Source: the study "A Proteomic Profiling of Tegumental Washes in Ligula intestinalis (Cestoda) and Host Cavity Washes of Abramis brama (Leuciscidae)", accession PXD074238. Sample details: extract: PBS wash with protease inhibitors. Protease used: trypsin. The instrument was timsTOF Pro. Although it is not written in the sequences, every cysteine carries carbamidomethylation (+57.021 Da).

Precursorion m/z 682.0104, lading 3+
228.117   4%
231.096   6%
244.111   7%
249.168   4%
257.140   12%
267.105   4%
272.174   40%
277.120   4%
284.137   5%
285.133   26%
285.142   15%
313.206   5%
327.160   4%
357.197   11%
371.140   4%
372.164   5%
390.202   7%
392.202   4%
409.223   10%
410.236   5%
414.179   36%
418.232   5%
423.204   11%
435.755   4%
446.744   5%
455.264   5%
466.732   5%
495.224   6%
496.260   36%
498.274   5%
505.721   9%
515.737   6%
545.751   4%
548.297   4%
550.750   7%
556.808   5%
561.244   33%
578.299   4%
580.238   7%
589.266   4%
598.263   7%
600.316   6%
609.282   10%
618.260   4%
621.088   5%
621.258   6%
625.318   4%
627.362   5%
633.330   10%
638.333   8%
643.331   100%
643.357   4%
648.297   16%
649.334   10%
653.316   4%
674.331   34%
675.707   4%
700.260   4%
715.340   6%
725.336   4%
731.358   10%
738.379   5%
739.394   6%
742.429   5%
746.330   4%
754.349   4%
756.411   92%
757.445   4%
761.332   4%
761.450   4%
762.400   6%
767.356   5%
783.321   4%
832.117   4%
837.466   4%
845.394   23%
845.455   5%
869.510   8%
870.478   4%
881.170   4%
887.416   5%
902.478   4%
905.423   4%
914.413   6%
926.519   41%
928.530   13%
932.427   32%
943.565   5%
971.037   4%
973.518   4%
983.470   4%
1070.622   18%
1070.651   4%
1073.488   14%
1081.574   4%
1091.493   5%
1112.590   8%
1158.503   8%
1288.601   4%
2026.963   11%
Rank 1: FHEFLGNSWGILFSHPR
Match confidence: 99%
Next best: nothing close
PTMs: none
Formula: C98H134N26O23
Precursor mass error: -1.0 ppm
Share of listed intensity explained: 60%
Bond coverage: 14 of 16
Order taken from the database: F1-H2, P16-R17
Fragment ions:
643.33: y5
756.41: y6
926.52: y8
272.17: y2
414.18: b3
496.26: y4
674.33: b5
561.24: b4
932.43: b8
285.13: b2
845.39: b7
257.14: a2
423.20: b7(2+)
409.22: y3
731.36: b6
1112.59: y9
869.51: y7
1158.50: b10-17
550.75: b9-18(2+)
390.20: internal-EFL
914.41: b8-18
600.32: y10(2+)
739.39: y6-17
372.16: internal-FSH
556.81: y9(2+)
1288.60: b11
625.32: y5-18
548.30: y9-17(2+)
392.20: y3-17
277.12: internal-EF